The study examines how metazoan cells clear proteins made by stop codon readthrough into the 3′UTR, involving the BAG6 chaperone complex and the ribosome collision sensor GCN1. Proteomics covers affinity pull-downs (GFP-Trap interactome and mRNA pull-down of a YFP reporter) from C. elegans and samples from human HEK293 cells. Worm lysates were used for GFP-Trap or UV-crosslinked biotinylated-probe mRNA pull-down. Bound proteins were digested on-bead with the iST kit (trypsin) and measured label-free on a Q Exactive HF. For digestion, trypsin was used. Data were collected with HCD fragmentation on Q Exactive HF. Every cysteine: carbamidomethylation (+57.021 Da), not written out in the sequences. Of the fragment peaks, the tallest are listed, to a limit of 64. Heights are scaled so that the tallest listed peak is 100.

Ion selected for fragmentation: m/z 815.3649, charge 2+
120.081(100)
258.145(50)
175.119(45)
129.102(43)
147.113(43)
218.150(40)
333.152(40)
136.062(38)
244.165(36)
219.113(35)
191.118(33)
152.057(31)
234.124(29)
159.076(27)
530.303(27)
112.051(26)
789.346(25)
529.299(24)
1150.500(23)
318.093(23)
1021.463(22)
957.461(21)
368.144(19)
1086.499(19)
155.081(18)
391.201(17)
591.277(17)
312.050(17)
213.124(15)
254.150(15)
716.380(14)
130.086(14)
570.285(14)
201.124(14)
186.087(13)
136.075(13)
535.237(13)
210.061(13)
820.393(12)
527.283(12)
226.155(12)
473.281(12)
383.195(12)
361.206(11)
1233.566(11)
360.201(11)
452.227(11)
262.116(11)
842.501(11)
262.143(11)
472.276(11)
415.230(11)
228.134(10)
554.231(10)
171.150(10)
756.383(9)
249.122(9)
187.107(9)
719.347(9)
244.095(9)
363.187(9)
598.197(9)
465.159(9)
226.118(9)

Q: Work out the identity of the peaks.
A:
120.081  immonium F
129.102  y1-H2O
147.113  y1
333.152  b3
244.165  y2
219.113  b2
191.118  a2
1150.500  y10
1021.463  y9
957.461  y9-CH4SO
391.201  y3
591.277  y5
130.086  y1-NH3
820.393  y7
527.283  y5-CH4SO
226.155  y2-H2O
719.347  y6

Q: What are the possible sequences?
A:
- FANFESNTQAEM(+15.99)PK	99%

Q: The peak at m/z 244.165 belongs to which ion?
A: m/z 244.165 is assigned as y2, that is, the last 2 residues (PK), charge 1+.